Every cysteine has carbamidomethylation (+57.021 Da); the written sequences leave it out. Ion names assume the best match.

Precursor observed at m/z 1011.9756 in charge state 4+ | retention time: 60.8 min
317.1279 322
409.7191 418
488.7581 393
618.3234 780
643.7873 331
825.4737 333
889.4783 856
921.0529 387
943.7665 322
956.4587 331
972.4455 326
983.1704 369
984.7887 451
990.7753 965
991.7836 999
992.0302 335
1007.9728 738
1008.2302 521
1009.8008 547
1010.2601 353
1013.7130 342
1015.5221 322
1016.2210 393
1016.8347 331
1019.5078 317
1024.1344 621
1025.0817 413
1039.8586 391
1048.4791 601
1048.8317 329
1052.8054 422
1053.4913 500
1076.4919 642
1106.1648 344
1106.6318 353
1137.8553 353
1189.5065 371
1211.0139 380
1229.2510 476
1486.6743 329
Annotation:
618.3234 → y(5)
409.7191 → y(7)^2
889.4783 → y(8)
488.7581 → y(9)^2
990.7753 → b(25)^3
1052.8054 → b(27)^3
1076.4919 → b(28)^3
Interpretation: TCVCVLTGHNHYVMCAQFHPTEDLVVSASLDQTVR
Estimated confidence: toss-up
Observed mass: 4043.873 Da

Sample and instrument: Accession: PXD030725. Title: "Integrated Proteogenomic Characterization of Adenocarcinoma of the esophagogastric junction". Sampled organism(s): Homo sapiens. Experimental condition: material: esophagogastric junction tissue. Digestion enzyme: trypsin. MS used: autoflex.